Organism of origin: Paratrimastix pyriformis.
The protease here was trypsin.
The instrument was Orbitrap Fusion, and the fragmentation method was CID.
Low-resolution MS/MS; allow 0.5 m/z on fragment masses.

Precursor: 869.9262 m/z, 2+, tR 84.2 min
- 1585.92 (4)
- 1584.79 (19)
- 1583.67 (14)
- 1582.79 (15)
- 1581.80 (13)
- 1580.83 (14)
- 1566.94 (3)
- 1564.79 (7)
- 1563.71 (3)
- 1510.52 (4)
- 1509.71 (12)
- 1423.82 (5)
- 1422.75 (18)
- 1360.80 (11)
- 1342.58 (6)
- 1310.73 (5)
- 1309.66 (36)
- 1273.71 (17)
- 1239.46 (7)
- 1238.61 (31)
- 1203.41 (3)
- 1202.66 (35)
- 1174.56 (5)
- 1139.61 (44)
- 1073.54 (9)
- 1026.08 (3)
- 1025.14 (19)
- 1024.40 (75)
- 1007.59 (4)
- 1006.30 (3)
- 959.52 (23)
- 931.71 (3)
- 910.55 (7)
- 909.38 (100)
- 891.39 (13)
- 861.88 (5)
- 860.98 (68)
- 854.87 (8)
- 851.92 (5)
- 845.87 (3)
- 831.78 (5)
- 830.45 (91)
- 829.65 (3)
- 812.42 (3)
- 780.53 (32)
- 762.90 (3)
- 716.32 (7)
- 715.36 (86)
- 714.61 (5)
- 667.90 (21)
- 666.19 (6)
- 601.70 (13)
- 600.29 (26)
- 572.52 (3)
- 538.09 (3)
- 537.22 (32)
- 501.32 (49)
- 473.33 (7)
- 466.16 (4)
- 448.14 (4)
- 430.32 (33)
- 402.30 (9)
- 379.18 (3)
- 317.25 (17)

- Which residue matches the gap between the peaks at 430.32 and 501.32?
  The residue mass of alanine (A) is 71.04, which matches the gap of 71.00.

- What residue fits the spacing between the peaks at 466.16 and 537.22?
  The separation is 71.06, consistent with alanine (A) at residue mass 71.04.

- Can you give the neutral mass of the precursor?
  The value is 1737.838 Da, the product of (m/z − 1.00728) and 2.

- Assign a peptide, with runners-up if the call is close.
  (tmt)-SLAVDDENEASFGR, probability 99%

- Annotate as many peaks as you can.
  379.18 -> y(3), 466.16 -> y(4), 537.22 -> y(5), 666.19 -> y(6), 780.53 -> y(7), 909.38 -> y(8), 1024.40 -> y(9), 1139.61 -> y(10), 1238.61 -> y(11), 1309.66 -> y(12), 1422.75 -> y(13), 317.25 -> b(1), 430.32 -> b(2), 501.32 -> b(3), 600.29 -> b(4), 715.36 -> b(5), 830.45 -> b(6), 959.52 -> b(7), 1073.54 -> b(8), 1202.66 -> b(9), 1273.71 -> b(10), 1360.80 -> b(11), 1564.79 -> b(13), 448.14 -> y(4)-H2O, 891.39 -> y(8)-H2O, 1007.59 -> y(9)-NH3, 812.42 -> b(6)-H2O, 1342.58 -> b(11)-H2O, 402.30 -> a(2), 473.33 -> a(3), 572.52 -> a(4), 1174.56 -> a(9), 860.98 -> prec-H2O^2+, 538.09 -> y(5) M+1, 716.32 -> b(5) M+1, 910.55 -> y(8) M+1, 1239.46 -> y(11) M+1, 1310.73 -> y(12) M+1, 1423.82 -> y(13) M+1

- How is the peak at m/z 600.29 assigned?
  The annotation at m/z 600.29 is b(4), which stands for the first 4 residues (SLAV), charge 1+.